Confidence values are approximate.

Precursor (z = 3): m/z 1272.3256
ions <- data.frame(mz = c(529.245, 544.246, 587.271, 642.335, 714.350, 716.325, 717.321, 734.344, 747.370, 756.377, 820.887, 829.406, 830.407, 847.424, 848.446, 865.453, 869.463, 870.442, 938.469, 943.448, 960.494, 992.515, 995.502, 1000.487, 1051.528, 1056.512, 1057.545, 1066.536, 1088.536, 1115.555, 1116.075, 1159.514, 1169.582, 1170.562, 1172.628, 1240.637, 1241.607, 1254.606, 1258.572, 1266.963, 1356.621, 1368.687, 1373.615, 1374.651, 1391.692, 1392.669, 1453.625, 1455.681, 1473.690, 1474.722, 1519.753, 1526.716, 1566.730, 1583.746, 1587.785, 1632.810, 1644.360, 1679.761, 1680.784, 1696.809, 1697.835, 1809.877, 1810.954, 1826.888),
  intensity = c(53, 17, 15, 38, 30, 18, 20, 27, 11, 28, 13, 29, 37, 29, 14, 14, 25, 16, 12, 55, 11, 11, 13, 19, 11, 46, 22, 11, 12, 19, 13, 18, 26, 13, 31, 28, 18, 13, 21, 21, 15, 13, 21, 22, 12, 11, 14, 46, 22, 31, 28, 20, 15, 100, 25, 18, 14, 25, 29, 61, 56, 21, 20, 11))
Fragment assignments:
  1159.514 y9
  1258.572 y10 +V
  1373.615 y11 +D
  1826.888 y15
  529.245 b4
  642.335 b5 +I
  756.377 b6 +N
  869.463 b7 +I
  938.469 b17^2
  1455.681 y12-NH3
  1696.809 y14-NH3
  1809.877 y15-NH3
Sequences that fit:
  DYIHINIGALELSANHNILQIVDVC(cam)HDVEKDEK, strong, 90%
PTMs: carbamidomethylation on C25
Elemental formula: C166H264N46O55S
Error: +14.5 ppm
Share of listed intensity explained: 23%
Bond coverage: 9 of 32
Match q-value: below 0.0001
Protein: Probable ATP-dependent RNA helicase DDX5 (DDX5, P17844)
Protein positions: 296-328
Taxon: Homo sapiens
Measured neutral mass: 3813.955 Da
Order taken from the database: D1-H4, G8-N17, L19-V22, C25-K33

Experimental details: Origin (species): Homo sapiens. Experimental condition: strain: HK-2; material: cells; treatment: sodium oxalate. Digestion protease: trypsin. Tandem mass spectra were obtained on Q Exactive by means of HCD fragmentation.